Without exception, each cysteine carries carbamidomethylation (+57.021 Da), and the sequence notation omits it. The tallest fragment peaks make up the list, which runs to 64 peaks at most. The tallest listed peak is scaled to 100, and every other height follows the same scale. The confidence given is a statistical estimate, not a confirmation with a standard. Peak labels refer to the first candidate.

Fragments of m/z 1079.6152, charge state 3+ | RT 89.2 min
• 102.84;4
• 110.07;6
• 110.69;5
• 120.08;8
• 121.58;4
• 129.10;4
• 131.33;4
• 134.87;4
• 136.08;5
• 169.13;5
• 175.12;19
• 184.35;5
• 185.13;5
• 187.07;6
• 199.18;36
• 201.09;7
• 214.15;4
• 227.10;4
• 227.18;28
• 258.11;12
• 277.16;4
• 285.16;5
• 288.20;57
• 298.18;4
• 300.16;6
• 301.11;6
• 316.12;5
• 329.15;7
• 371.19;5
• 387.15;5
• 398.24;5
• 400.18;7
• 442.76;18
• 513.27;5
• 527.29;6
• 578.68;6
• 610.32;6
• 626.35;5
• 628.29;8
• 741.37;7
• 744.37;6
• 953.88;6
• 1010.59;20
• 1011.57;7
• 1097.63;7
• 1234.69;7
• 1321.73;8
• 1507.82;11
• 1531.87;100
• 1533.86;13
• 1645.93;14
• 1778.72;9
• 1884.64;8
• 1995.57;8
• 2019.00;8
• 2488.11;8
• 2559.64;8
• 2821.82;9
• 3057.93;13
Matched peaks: y(1) +R (175.12) | y(2) +L (288.20) | y(9) (1010.59) | y(10) +S (1097.63) | y(11) +H (1234.69) | y(12) +S (1321.73) | y(14) +PL (1531.87) | b(2) +LL (227.18) | b(7) (741.37) | a(2) (199.18) | internal LA (185.13) | internal AD (187.07) | internal AE (201.09) | internal EQ (258.11) | internal NAV (285.16) | internal LAD (300.16) | internal DNA (301.11) | internal DAE (316.12) | internal AEQ (329.15) | internal EQI (371.19) | internal ADAE (387.15) | internal DNAV (400.18) | imm H (110.07)
Rank 1: LLADAEQILLDNAVILPLSHSPAINVIDLR [0.90]
PTMs: none
Formula: C146H246N38O44
Calculated mass: 3235.8180 Da
Precursor mass error: +1.8 ppm
Explained intensity: 59%
Backbone bonds with an ion: 9 of 29
Protein: ABC transporter, substrate-binding protein, family 5 (FUT82_03570, A0A0B7GVL9)
Residues: 482-511

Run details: Comparative genomics of bovine digital dermatitis treponemes, human treponemes and a bovine gastrointestinal treponeme, supported by shotgun proteomics of the sequenced strains grown in routine culture. Proteomes were used to confirm expression of genes unique to bovine strains, such as the phosphate utilisation cluster and the mannuronic acid sugar pathway. Conditions of this sample: material: cell pellet. The digest was prepared with trypsin. MS instrument: Q Exactive.